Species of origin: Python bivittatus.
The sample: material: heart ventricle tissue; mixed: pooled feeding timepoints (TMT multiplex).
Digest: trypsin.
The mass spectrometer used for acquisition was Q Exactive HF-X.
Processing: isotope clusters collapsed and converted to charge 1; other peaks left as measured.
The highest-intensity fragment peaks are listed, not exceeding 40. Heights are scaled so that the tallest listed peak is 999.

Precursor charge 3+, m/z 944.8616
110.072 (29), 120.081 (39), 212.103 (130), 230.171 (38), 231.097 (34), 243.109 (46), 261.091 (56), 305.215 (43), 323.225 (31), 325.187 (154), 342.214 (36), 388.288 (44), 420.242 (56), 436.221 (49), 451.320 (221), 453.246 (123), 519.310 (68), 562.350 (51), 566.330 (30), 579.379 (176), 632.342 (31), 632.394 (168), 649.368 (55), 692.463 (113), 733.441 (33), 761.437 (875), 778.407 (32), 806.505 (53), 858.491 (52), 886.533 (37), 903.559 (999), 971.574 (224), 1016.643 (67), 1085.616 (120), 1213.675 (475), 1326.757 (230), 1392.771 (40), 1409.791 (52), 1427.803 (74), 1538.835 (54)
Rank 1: (+304.21)-DVLEPLNQLTEMEIPNIQK(+304.21) (prob. 99%)
Mods: a TMTpro tag on the N-terminus and a TMTpro tag on K19; Formula: C113[13C]14H212N26[15N]4O39S; Share of listed intensity explained: 92%; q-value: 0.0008; Protein: Rho GTPase-activating protein 17 isoform X1 (ARHGAP17, A0A9F5J3X2); Taxon: Python bivittatus
Fragment ions:
PN internal	212.103
TE internal	231.097
NQ internal	243.109
EM internal	261.091
cleaved tag	305.215
PLN internal	325.187
b1	420.242
y1	451.320
PLNQ internal	453.246
b2	519.310
y2-NH3	562.350
PLNQL internal	566.330
y2	579.379
b3	632.394
y3	692.463
a4	733.441
b4	761.437
y4	806.505
b5	858.491
y5-NH3	886.533
y5	903.559
b6	971.574
y6	1016.643
b7	1085.616
b8	1213.675
b9	1326.757
b10-H2O	1409.791
b10	1427.803
b11-H2O	1538.835